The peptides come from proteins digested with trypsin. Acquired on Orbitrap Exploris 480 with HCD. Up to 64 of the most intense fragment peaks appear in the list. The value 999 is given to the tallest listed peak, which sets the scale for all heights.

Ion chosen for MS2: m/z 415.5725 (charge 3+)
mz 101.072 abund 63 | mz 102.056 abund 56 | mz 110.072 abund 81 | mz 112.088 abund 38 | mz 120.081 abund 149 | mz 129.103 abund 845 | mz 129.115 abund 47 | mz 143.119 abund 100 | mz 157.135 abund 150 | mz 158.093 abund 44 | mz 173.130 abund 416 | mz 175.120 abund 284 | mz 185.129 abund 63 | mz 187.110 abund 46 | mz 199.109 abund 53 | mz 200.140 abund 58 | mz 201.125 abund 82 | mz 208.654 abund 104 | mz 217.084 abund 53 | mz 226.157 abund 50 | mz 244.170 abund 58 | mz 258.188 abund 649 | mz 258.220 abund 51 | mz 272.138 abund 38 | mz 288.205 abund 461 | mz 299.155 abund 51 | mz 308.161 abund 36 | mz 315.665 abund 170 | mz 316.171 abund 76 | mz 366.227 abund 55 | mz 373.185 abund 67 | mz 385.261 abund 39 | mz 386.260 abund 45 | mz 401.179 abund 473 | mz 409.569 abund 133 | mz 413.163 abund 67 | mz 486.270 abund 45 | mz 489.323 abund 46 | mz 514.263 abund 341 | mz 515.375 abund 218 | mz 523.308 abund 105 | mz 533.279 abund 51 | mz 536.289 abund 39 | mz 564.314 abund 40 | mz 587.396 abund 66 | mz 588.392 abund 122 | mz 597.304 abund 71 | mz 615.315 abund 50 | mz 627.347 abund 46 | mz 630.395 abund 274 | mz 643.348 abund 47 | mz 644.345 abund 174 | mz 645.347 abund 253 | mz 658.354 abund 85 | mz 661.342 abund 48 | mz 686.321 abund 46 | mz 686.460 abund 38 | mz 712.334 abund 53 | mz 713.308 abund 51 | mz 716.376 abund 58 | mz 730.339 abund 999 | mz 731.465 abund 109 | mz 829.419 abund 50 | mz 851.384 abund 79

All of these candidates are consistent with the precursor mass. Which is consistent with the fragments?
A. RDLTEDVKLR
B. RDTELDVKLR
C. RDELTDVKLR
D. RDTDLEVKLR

The answer is C, RDELTDVKLR. Matched ions (b and y): 12 for A, 12 for B, 14 for C and 9 for D.

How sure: almost certain, 99%
Assigned peaks: y1+ at 175.12 | y2+ at 288.21 | y3++ at 208.65 | y4+ at 515.38 | y4++ at 258.19 | y5+ at 630.40 | y6++ at 366.23 | b2+ at 272.14 | b3+ at 401.18 | b4+ at 514.26 | b5+ at 615.32 | b5++ at 308.16 | b6+ at 730.34 | b7+ at 829.42 | y1-NH3+ at 158.09 | y3-NH3++ at 200.14 | y9-NH3++ at 536.29 | b5-H2O+ at 597.30 | b5-H2O++ at 299.16 | b6-H2O+ at 712.33 | b6-NH3+ at 713.31 | a1+ at 129.12 | a3+ at 373.19 | a4+ at 486.27 | precursor-H2O+++ at 409.57 | int. TD at 217.08 | imm(E) at 102.06 | imm(R-NH3) at 112.09